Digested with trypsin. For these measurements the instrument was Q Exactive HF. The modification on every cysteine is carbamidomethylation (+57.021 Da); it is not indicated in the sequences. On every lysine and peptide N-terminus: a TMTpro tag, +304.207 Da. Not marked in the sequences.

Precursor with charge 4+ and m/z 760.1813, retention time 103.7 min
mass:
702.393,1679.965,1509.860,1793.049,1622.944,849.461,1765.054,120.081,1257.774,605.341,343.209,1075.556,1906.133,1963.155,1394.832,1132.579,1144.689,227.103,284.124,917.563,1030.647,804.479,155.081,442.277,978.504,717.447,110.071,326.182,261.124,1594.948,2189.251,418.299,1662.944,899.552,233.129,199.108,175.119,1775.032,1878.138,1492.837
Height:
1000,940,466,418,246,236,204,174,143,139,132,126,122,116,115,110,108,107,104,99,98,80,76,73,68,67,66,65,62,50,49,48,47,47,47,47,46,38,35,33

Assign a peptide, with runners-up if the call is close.
IIADSILNLHDLGLIGPEFPYVPAR [near certain, 99%]

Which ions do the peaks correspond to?
175.119	y1
343.209	y3
442.277	y4
605.341	y5
702.393	y6
849.461	y7
978.504	y8
1075.556	y9
1132.579	y10
418.299	b1
717.447	b4
804.479	b5
917.563	b6
1030.647	b7
1144.689	b8
1257.774	b9
1394.832	b10
1509.860	b11
1622.944	b12
1679.965	b13
1793.049	b14
1906.133	b15
1963.155	b16
2189.251	b18
326.182	y3-NH3
899.552	b6-H2O
1492.837	b11-NH3
1662.944	b13-NH3
1775.032	b14-H2O
1594.948	a12
1765.054	a14
1878.138	a15
155.081	internal GP
199.108	internal PE-CO
227.103	internal PE
233.129	internal PY-CO
261.124	internal PY
284.124	internal GPE
110.071	imm. H
120.081	imm. F